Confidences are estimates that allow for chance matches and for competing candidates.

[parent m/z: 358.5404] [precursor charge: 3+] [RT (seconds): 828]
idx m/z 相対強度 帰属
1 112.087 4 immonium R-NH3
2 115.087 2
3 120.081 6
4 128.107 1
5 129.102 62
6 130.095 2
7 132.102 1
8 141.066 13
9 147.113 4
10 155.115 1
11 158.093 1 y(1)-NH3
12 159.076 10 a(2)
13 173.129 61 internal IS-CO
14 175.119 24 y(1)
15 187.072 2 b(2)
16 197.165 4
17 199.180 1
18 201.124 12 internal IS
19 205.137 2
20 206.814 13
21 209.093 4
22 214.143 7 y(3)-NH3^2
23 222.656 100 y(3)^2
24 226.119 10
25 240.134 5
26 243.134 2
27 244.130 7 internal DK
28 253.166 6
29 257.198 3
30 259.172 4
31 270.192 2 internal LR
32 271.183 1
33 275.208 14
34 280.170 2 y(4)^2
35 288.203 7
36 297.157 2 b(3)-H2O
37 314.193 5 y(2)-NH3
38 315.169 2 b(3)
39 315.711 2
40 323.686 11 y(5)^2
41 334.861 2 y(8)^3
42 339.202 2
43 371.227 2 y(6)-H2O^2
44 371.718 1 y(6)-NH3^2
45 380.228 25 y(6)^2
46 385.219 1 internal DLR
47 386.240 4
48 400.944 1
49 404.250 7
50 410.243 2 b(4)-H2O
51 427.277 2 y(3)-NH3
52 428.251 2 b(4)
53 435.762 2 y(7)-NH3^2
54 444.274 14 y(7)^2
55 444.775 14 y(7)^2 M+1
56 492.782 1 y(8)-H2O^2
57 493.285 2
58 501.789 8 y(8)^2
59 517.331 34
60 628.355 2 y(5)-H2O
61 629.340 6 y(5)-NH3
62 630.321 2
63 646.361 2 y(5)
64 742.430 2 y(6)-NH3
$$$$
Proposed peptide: ADKISDLRR, 99%
Modified residues: none
Chemical formula: C44H80N16O15
Calculated monoisotopic mass: 1072.5989 Da
Precursor error: +0.4 ppm
Matched intensity: 60%
Bonds covered: 7 of 8
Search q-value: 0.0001
Neutral mass: 1072.599 Da

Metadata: Organism: Pyrococcus furiosus. Recorded for this sample: material: His-tag affinity eluate from cell lysate; genotype: His-tagged rpoD (RNA polymerase subunit D); treatment: pulldown bait: His-tagged RNA polymerase; time: 12 hours growth; medium: half-strength SME with yeast extract, peptone, pyruvate; setting: 95 °C, anaerobic. Peptides were produced with trypsin as the protease. Mass spectrometer used: Q Exactive HF.